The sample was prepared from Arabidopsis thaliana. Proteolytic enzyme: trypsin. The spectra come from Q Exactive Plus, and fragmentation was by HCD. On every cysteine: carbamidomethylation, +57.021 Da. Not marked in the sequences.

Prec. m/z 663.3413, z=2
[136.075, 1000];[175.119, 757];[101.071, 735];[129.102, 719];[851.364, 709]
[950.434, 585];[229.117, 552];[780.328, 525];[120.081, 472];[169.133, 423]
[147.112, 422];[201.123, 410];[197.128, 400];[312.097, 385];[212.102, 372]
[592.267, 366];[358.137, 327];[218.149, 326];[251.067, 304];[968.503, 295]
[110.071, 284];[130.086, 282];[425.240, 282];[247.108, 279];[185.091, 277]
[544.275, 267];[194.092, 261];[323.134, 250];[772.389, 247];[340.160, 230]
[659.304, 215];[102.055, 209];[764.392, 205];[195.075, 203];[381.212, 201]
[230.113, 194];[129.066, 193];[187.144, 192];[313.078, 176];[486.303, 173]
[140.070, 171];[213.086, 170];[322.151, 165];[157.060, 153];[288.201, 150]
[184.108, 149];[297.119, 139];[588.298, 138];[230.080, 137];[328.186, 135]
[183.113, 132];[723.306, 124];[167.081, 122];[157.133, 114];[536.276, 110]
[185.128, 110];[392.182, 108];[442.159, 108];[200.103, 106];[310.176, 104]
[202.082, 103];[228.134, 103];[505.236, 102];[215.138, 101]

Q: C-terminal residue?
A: Lysine [K].

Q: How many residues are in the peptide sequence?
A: 11 residues.

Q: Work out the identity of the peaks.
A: {"a(1)": 101.07, "y(1)-H2O": 129.10, "y(1)-NH3": 130.09, "immonium Y": 136.08, "y(1)": 147.11, "y(2)-NH3": 201.12, "b(2)-H2O": 212.10, "b(2)-NH3": 213.09, "y(2)": 218.15, "b(2)": 230.11, "int. VID": 328.19, "b(3)-H2O": 340.16, "y(3)": 381.21, "int. IDY": 392.18, "int. PVID": 425.24, "int. DYY": 442.16, "b(5)-H2O": 536.28, "y(4)": 544.28, "int. PVIDY": 588.30, "y(5)": 659.30, "b(7)-H2O": 764.39, "y(6)": 772.39, "y(8)": 968.50}

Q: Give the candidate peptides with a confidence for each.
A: QTQPVIDYYAK (99%)